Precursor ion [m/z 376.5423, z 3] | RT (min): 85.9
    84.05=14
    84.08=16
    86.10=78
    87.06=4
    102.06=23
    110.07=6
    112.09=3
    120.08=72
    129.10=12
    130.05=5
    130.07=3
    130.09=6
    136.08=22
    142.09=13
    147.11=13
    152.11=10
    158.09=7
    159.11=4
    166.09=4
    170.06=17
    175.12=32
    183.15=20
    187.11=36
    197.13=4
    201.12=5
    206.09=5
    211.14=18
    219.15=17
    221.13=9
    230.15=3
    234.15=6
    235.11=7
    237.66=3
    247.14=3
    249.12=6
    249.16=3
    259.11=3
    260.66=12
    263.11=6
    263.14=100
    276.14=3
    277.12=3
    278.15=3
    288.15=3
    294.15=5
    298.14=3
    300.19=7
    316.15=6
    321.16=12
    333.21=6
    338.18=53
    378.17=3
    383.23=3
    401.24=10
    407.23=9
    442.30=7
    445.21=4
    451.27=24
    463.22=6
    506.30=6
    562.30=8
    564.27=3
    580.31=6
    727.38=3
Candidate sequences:
- IK(cm)TFEIYR - likely
Measured neutral mass: 1126.605 Da
Ions assigned: 86.10: imm. L/I | 120.08: imm. F | 338.18: y2 | 175.12: y1 | 451.27: y3 | 102.06: imm. E | 136.08: imm. Y | 84.05: imm. E-H2O | 142.09: b2-NH3(2+) | 321.16: y2-NH3 | 401.24: b3 | 221.13: internal TF-CO | 562.30: y4-H2O | 300.19: b2 | 158.09: y1-NH3 | 580.31: y4 | 249.12: internal TF | 201.12: b3(2+) | 288.15: internal K(cm)T | 378.17: internal TFE | 383.23: b3-H2O | 564.27: internal K(cm)TFE | 112.09: imm. R-NH3 | 727.38: y5

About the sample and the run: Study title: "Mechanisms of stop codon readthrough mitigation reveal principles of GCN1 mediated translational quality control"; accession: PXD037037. Species listed for the study: Caenorhabditis elegans and Homo sapiens. The protein sample was treated with trypsin for digestion. Instrument: Q Exactive HF; fragmentation: HCD.